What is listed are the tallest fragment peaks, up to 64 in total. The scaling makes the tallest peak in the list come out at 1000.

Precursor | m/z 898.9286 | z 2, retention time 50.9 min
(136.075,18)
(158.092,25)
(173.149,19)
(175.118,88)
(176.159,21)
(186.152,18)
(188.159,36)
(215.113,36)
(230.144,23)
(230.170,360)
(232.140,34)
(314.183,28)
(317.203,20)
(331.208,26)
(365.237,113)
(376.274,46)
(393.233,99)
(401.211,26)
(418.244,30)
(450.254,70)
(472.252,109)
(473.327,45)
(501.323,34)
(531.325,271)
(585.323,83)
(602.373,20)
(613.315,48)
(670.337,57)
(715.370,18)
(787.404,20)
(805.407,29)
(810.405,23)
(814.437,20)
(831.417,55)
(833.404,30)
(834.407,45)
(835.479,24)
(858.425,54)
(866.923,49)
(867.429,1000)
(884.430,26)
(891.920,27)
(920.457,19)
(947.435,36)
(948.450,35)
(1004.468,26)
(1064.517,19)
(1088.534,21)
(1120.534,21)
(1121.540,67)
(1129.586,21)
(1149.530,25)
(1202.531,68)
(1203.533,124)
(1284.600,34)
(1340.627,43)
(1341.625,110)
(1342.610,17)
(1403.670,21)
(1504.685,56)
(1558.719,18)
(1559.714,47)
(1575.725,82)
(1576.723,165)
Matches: {"[TMT6plex]-YGYGYNGM[Oxidation]DLSVGR": "99%"}
Mods: a TMT 6/10/11-plex tag on the N-terminus and oxidation on M8
Chemical formula: C76[13C]4H118N19[15N]O25S
Precursor error: +1.3 ppm
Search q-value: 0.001
Peak assignments:
136.075,immonium Y
158.092,y1-NH3
175.118,y1
215.113,y2-NH3
230.170,intact tag
232.140,y2
314.183,y3-NH3
331.208,y3
365.237,a1
393.233,b1
401.211,y4-NH3
418.244,y4
450.254,b2
531.325,y5
585.323,a3
613.315,b3
670.337,b4
805.407,a5
833.404,b5
866.923,p-CH4SO^2+
947.435,b6
1004.468,b7
1120.534,y11-CH4SO
1202.531,b9-CH4SO
1340.627,y13-CH4SO

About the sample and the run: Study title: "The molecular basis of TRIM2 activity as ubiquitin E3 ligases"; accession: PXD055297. Organisms in this study: Homo sapiens and Mus musculus. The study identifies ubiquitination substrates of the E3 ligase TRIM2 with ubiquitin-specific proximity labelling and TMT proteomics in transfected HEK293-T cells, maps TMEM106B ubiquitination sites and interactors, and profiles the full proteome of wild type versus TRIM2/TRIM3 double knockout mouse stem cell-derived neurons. Recorded for this sample: method: TMT isobaric labelling, high pH reversed-phase fractionation, nanoLC-MS/MS DDA; fraction: fraction 10. The sample was digested using trypsin. The fragments were produced by HCD.